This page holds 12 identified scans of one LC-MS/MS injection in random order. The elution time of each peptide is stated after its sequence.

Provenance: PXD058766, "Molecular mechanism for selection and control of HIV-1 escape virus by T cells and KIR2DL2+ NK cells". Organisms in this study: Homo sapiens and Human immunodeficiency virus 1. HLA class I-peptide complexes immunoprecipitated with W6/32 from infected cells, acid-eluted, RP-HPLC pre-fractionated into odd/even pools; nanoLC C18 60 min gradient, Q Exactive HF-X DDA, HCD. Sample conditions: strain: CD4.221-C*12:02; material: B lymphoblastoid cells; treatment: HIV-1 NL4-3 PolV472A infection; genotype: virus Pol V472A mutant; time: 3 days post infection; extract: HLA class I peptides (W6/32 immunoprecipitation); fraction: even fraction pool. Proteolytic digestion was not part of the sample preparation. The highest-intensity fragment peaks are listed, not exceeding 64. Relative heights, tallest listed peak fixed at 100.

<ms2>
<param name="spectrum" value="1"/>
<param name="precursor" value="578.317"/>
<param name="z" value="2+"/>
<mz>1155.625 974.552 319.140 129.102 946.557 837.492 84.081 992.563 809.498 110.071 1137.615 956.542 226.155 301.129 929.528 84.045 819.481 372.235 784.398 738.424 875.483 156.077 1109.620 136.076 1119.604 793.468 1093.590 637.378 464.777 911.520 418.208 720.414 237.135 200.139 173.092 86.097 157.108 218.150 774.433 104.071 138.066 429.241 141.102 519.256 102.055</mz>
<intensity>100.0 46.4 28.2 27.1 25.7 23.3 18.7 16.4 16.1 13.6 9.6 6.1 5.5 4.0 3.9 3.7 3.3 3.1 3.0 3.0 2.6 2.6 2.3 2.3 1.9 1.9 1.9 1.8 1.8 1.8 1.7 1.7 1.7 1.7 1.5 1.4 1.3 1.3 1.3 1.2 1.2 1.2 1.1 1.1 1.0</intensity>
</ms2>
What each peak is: [(319.14, "y2 +HY"), (418.21, "y3 +V"), (519.26, "y4 +T"), (784.40, "y7 +PPA"), (372.24, "b3 +RSK"), (637.38, "b6 +PPA"), (738.42, "b7 +T"), (837.49, "b8 +V"), (974.55, "b9 +H"), (301.13, "y2-H2O"), (720.41, "b7-H2O"), (819.48, "b8-H2O"), (956.54, "b9-H2O"), (809.50, "a8"), (946.56, "a9"), (1155.63, "precursor"), (84.08, "K-NH3 immonium"), (110.07, "H immonium"), (136.08, "Y immonium")]
Match: RSKPPATVHY, confident, 99%
tR = 27.2 min

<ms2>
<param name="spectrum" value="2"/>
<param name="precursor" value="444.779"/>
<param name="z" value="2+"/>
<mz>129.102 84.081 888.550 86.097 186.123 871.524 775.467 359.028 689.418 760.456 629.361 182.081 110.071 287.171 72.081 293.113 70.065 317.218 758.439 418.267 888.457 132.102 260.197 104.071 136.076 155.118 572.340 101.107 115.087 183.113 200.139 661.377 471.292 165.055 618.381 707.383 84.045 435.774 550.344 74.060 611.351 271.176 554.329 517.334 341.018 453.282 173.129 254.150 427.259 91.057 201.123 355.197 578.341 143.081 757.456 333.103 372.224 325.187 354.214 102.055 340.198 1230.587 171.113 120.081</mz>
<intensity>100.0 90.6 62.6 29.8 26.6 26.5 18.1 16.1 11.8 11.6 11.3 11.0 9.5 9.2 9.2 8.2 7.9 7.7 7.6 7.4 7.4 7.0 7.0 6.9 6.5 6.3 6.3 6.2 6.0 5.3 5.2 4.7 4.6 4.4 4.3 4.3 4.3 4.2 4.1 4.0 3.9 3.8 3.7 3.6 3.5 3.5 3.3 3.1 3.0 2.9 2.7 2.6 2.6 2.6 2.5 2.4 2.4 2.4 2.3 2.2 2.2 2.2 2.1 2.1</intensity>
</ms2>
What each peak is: [(132.10, "y1 +L"), (260.20, "y2 +K"), (317.22, "y3 +G"), (418.27, "y4 +T"), (517.33, "y5 +V"), (618.38, "y6 +T"), (689.42, "y7 +A"), (760.46, "y8 +A"), (200.14, "b2 +KA"), (271.18, "b3 +A"), (372.22, "b4 +T"), (471.29, "b5 +V"), (572.34, "b6 +T"), (629.36, "b7 +G"), (757.46, "b8 +K"), (201.12, "y4-NH3^2+"), (183.11, "b2-NH3"), (254.15, "b3-NH3"), (354.21, "b4-H2O"), (355.20, "b4-NH3"), (453.28, "b5-H2O"), (554.33, "b6-H2O"), (611.35, "b7-H2O"), (101.11, "a1"), (435.77, "precursor-H2O^2+"), (888.55, "precursor"), (287.17, "internal TGK"), (72.08, "V immonium"), (74.06, "T immonium"), (84.08, "K-NH3 immonium"), (86.10, "L/I immonium")]
Match: KAATVTGKL, confident, 99%
tR = 28.3 min

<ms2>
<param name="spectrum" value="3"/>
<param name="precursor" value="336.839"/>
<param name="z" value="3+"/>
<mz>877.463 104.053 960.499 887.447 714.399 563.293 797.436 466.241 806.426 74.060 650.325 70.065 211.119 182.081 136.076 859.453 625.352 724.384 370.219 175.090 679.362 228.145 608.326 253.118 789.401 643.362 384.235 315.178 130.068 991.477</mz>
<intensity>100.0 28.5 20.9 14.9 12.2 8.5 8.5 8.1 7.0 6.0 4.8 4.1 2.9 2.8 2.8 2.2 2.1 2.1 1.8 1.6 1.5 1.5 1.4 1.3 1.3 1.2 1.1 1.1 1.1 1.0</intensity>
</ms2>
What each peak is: [(182.08, "y1 +Y"), (253.12, "y2 +A"), (466.24, "y4 +GR"), (563.29, "y5 +P"), (650.33, "y6 +S"), (806.43, "y7 +R"), (877.46, "y8 +A"), (789.40, "y7-NH3"), (859.45, "y8-H2O"), (175.09, "a2"), (228.15, "internal AR"), (315.18, "internal ARS"), (70.07, "P immonium"), (104.05, "M immonium"), (136.08, "Y immonium")]
Match: MARSPGRAY, confident, 99%
tR = 26.9 min

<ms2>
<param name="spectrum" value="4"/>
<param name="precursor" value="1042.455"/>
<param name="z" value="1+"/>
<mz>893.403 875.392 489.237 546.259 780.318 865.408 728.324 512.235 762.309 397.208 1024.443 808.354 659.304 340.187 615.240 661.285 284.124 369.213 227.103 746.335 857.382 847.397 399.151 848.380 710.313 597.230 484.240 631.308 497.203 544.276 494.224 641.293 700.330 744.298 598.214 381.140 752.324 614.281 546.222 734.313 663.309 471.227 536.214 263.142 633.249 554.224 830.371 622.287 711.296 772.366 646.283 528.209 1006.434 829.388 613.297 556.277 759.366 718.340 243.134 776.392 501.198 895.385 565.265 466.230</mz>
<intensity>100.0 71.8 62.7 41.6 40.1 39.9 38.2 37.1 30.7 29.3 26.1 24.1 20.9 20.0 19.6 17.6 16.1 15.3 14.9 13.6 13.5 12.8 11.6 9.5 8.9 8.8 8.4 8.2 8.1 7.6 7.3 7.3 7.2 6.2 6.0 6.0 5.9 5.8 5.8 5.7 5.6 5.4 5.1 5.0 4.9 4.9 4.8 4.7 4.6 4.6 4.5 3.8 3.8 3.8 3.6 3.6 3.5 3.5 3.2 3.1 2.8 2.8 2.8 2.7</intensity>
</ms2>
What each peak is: [(263.14, "y2 +IM"), (489.24, "y4 +PE"), (546.26, "y5 +G"), (661.29, "y6 +D"), (808.35, "y7 +F"), (895.39, "y8 +S"), (497.20, "b4"), (554.22, "b5 +G"), (780.32, "b7 +PE"), (893.40, "b8 +I"), (471.23, "y4-H2O"), (536.21, "b5-H2O"), (762.31, "b7-H2O"), (875.39, "b8-H2O"), (752.32, "a7"), (865.41, "a8"), (1024.44, "precursor-H2O"), (227.10, "internal PE"), (243.13, "internal EI"), (284.12, "internal GPE"), (340.19, "internal PEI"), (397.21, "internal GPEI"), (399.15, "internal DGPE")]
Match: FSFDGPEIM, confident, 99%
tR = 78.0 min

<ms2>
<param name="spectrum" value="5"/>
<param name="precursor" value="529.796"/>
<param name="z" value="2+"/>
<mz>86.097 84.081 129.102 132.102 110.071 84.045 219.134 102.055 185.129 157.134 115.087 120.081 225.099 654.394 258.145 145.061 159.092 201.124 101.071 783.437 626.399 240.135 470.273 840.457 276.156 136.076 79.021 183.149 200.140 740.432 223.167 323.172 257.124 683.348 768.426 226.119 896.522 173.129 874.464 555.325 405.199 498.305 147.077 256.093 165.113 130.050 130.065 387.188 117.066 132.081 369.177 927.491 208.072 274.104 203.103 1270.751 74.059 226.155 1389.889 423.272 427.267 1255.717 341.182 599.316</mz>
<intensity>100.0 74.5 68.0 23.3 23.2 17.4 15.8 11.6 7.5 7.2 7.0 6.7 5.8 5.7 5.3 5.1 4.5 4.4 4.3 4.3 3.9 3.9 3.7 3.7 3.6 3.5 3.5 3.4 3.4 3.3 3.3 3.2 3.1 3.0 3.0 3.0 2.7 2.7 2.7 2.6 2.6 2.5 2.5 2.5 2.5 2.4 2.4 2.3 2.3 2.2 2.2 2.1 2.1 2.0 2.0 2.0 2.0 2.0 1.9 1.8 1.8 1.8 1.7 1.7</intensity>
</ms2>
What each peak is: [(132.10, "y1 +L"), (219.13, "y2 +S"), (276.16, "y3 +G"), (405.20, "y4 +E"), (874.46, "y9"), (185.13, "b2 +IA"), (427.27, "b4 +KN"), (498.31, "b5 +A"), (555.33, "b6 +G"), (654.39, "b7 +V"), (783.44, "b8 +E"), (840.46, "b9 +G"), (927.49, "b10 +S"), (201.12, "y2-H2O"), (258.15, "y3-H2O"), (387.19, "y4-H2O"), (157.13, "a2"), (626.40, "a7"), (256.09, "internal EGS-H2O"), (274.10, "internal EGS"), (84.05, "E-H2O immonium"), (84.08, "K-NH3 immonium"), (86.10, "L/I immonium"), (102.06, "E immonium")]
Match: IAKNAGVEGSL, confident, 99%
tR = 37.6 min

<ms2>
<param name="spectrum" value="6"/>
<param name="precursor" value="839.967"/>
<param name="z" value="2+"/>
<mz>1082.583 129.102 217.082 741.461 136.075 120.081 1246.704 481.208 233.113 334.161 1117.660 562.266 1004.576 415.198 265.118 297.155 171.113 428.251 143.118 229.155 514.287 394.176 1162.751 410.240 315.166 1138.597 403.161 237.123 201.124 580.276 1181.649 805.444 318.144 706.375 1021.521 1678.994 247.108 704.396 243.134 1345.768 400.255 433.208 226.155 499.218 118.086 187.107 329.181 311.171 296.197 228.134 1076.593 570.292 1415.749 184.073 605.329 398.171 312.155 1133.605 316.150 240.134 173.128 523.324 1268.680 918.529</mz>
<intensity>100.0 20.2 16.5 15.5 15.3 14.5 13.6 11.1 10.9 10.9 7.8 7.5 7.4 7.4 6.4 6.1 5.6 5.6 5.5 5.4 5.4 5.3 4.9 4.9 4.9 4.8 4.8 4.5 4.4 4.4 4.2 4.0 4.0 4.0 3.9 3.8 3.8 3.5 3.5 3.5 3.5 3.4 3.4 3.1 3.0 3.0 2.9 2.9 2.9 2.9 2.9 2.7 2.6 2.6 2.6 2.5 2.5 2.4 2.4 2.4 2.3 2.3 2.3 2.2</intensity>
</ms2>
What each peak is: [(118.09, "y1 +V"), (233.11, "y2 +D"), (334.16, "y3 +T"), (562.27, "y5 +EV"), (1138.60, "y10"), (171.11, "b2 +VA"), (228.13, "b3 +G"), (315.17, "b4 +S"), (428.25, "b5 +I"), (1004.58, "b10"), (1117.66, "b11 +L"), (1246.70, "b12 +E"), (1345.77, "b13 +V"), (316.15, "y3-H2O"), (297.16, "b4-H2O"), (410.24, "b5-H2O"), (523.32, "b6-H2O"), (143.12, "a2"), (400.26, "a5"), (329.18, "internal AGSI"), (136.08, "Y immonium")]
Match: VAGSIITKAYLEVTDV, confident, 99%
tR = 71.7 min

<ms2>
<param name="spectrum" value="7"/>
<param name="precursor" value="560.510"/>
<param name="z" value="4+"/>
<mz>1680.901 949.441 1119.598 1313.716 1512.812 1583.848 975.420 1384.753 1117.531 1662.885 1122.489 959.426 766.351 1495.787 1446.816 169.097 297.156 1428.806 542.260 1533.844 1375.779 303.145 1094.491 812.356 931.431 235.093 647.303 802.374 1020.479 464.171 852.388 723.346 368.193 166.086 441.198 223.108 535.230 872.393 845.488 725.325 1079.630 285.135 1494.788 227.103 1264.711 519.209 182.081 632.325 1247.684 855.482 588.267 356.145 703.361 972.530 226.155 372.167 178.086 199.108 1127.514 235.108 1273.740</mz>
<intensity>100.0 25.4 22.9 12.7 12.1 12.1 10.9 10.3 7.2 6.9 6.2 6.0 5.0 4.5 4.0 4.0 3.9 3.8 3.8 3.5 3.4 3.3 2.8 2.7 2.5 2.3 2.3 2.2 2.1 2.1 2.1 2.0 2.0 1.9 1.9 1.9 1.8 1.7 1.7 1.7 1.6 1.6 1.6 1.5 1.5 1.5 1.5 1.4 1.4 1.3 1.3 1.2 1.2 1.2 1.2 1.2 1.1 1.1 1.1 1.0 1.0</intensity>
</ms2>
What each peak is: [(166.09, "y1 +F"), (303.15, "y2 +H"), (723.35, "y5 +EYK"), (852.39, "y6 +E"), (949.44, "y7 +P"), (1020.48, "y8 +A"), (1117.53, "y9 +P"), (535.23, "b4"), (975.42, "b8"), (1122.49, "b9 +F"), (285.14, "y2-H2O"), (931.43, "y7-H2O"), (223.11, "a2"), (1094.49, "a9")]
Match: YSFHPVEDFPAPEEYKHF, confident, 99%
Probably mixed in: PAQAPKRTQAPTKASE, 3+, precursor 560.97. Ions: b2 169.10, y2 235.09, b3 297.16, b4 368.19, y6 632.33, y7 703.36, b12 1247.68, y12 1313.72, b13 1375.78, y13 1384.75, b14 1446.82, y14 1512.81, b15 1533.84, y15 1583.85
tR = 58.6 min

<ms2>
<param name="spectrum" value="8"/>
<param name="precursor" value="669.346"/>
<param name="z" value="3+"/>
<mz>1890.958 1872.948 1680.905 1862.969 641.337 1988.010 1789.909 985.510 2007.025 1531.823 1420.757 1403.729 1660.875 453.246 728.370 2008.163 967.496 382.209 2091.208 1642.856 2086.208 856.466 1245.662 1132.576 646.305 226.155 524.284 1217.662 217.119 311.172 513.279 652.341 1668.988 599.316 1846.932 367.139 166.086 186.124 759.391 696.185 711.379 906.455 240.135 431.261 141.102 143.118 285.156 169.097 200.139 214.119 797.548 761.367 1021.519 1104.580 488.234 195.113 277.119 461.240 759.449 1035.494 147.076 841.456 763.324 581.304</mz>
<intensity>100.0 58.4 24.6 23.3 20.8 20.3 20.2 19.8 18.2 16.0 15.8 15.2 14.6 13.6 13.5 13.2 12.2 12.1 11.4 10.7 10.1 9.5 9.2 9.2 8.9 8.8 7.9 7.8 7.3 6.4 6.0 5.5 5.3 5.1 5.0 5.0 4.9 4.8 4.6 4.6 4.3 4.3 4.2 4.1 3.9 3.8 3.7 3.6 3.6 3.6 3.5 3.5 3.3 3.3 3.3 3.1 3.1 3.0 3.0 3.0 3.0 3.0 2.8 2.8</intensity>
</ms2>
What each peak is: [(217.12, "y2 +TP"), (761.37, "y7"), (1021.52, "y9 +FL"), (513.28, "b4"), (641.34, "b5 +Q"), (728.37, "b6 +S"), (856.47, "b7 +K"), (985.51, "b8 +E"), (1132.58, "b9 +F"), (1245.66, "b10 +L"), (1403.73, "b12 +SA"), (1531.82, "b13 +K"), (1660.88, "b14 +E"), (1789.91, "b15 +E"), (1890.96, "b16 +T"), (967.50, "b8-H2O"), (1642.86, "b14-H2O"), (1872.95, "b16-H2O"), (1104.58, "a9"), (1217.66, "a10"), (1862.97, "a16"), (200.14, "internal AK"), (277.12, "internal EF"), (488.23, "internal KEET")]
Match: NRELQSKEFLSAKEETP, confident, 99%
tR = 39.8 min

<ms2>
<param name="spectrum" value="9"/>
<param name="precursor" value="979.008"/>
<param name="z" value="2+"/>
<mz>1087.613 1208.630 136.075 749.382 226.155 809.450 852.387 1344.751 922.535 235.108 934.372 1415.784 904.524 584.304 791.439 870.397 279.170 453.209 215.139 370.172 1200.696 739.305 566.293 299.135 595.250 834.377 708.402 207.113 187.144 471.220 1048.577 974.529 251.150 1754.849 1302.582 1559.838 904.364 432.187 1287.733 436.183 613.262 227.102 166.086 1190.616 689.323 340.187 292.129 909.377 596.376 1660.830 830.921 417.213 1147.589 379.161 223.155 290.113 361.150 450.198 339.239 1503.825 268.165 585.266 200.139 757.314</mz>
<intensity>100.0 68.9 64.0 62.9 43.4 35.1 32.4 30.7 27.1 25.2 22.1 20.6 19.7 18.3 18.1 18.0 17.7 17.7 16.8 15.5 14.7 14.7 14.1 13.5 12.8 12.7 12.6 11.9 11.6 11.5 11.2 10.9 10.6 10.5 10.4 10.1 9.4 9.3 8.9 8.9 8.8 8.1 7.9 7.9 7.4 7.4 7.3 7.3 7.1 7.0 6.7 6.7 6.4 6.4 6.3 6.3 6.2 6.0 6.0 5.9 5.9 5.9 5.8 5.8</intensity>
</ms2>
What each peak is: [(166.09, "y1 +F"), (279.17, "y2 +L"), (749.38, "y7"), (1087.61, "y10 +PKI"), (1200.70, "y11 +L"), (1287.73, "y12 +S"), (1344.75, "y13 +G"), (1415.78, "y14 +A"), (708.40, "y14^2+"), (1559.84, "y16 +GS"), (235.11, "b2 +YA"), (613.26, "b6"), (757.31, "b8 +GS"), (870.40, "b9 +L"), (1208.63, "b12 +PKI"), (595.25, "b6-H2O"), (739.31, "b8-H2O"), (852.39, "b9-H2O"), (1190.62, "b12-H2O"), (1660.83, "b17-H2O"), (830.92, "b17-H2O^2+"), (207.11, "a2"), (370.17, "a3"), (585.27, "a6"), (187.14, "internal TL-CO"), (215.14, "internal TL"), (226.16, "internal PK"), (292.13, "internal AYG"), (299.14, "internal PSN"), (339.24, "internal LPK"), (379.16, "internal AYGS"), (471.22, "internal PSNAT"), (584.30, "internal PSNATL"), (136.08, "Y immonium")]
Match: YAYGSAGSLPKIPSNATLF, confident, 99%
tR = 70.0 min

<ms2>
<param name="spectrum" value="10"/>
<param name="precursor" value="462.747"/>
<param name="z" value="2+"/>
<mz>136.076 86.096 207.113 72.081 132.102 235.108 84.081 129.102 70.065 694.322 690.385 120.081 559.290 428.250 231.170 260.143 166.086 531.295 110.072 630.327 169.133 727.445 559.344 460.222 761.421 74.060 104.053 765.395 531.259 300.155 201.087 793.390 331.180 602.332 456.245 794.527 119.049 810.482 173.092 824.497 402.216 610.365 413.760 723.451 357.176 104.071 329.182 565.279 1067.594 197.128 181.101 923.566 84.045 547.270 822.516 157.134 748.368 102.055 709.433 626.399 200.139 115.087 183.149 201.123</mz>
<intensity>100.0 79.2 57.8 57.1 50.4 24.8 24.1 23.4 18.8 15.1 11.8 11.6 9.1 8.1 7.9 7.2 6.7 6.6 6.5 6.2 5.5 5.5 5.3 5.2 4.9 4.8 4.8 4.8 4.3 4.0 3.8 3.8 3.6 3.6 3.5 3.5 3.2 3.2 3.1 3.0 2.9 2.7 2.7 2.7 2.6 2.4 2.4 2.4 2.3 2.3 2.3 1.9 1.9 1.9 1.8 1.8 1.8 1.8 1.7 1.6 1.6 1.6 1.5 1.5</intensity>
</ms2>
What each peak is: [(132.10, "y1 +L"), (231.17, "y2 +V"), (559.34, "y5 +KAE"), (690.39, "y6 +M"), (761.42, "y7 +A"), (235.11, "b2 +YA"), (565.28, "b5 +MKA"), (694.32, "b6 +E"), (793.39, "b7 +V"), (547.27, "b5-H2O"), (207.11, "a2"), (765.40, "a7"), (173.09, "internal AE-CO"), (200.14, "internal KA"), (201.09, "internal AE"), (260.14, "internal MK"), (300.16, "internal AEV"), (329.18, "internal KAE"), (331.18, "internal AMK"), (402.22, "internal AMKA"), (428.25, "internal KAEV"), (460.22, "internal MKAE"), (72.08, "V immonium"), (84.05, "E-H2O immonium"), (84.08, "K-NH3 immonium"), (86.10, "L/I immonium"), (102.06, "E immonium"), (104.05, "M immonium"), (136.08, "Y immonium")]
Match: YAMKAEVL, confident, 99%
tR = 46.5 min

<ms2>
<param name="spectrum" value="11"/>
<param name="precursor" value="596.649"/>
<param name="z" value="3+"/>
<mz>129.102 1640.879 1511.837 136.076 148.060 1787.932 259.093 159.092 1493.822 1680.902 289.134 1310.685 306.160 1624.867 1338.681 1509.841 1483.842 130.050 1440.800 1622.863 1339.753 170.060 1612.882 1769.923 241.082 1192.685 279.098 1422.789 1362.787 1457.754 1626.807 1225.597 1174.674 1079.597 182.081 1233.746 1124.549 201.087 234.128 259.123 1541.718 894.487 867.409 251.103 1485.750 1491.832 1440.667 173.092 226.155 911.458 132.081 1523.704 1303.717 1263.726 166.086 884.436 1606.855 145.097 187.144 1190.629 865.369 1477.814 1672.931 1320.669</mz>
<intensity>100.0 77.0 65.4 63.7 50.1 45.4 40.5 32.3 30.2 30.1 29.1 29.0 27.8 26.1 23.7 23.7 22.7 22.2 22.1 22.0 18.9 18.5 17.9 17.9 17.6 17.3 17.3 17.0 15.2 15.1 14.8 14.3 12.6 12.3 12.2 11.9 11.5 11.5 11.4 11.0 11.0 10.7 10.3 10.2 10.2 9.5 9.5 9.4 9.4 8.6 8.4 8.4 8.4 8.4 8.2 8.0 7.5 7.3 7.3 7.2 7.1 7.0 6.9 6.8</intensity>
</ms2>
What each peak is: [(148.06, "y1 +E"), (1509.84, "y13"), (1624.87, "y14 +D"), (279.10, "b2 +YD"), (894.49, "b7"), (1079.60, "b9 +GK"), (1192.69, "b10 +I"), (1339.75, "b11 +F"), (1440.80, "b12 +T"), (1511.84, "b13 +A"), (1640.88, "b14 +E"), (130.05, "y1-H2O"), (259.09, "y2-H2O"), (1491.83, "y13-H2O"), (1606.86, "y14-H2O"), (1174.67, "b10-H2O"), (1422.79, "b12-H2O"), (1493.82, "b13-H2O"), (1622.86, "b14-H2O"), (251.10, "a2"), (1483.84, "a13"), (1612.88, "a14"), (1787.93, "precursor"), (145.10, "internal TA-CO"), (173.09, "internal TA"), (201.09, "internal AE"), (136.08, "Y immonium")]
Match: YDAKRFIGKIFTAEE, confident, 99%
tR = 57.6 min

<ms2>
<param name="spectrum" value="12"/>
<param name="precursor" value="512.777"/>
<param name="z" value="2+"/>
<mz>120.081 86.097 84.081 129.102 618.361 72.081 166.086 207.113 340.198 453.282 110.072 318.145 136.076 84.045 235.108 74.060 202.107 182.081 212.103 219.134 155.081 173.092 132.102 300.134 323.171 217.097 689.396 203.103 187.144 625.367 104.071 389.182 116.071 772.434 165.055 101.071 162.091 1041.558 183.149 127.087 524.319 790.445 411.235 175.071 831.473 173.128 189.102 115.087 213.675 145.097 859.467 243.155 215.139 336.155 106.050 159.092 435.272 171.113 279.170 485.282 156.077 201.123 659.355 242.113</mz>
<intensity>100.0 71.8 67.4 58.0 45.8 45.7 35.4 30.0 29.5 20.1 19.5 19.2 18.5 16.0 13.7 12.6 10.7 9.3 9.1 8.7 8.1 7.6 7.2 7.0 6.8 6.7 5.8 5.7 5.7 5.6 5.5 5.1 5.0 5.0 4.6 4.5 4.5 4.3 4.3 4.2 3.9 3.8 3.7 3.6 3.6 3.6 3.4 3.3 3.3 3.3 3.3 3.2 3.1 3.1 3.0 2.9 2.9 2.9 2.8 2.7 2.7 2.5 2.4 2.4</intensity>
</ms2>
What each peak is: [(166.09, "y1 +F"), (279.17, "y2 +I"), (618.36, "y5 +PNK"), (689.40, "y6 +A"), (790.45, "y7 +T"), (235.11, "b2 +FS"), (336.16, "b3 +T"), (859.47, "b8"), (772.43, "y7-H2O"), (217.10, "b2-H2O"), (318.15, "b3-H2O"), (389.18, "b4-H2O"), (207.11, "a2"), (831.47, "a8"), (145.10, "internal TA-CO"), (155.08, "internal TA-H2O"), (173.09, "internal TA"), (212.10, "internal PN"), (340.20, "internal PNK"), (411.24, "internal APNK"), (453.28, "internal PNKI"), (74.06, "T immonium"), (84.08, "K-NH3 immonium"), (86.10, "L/I immonium"), (120.08, "F immonium")]
Match: FSTAPNKIF, confident, 99%
tR = 51.8 min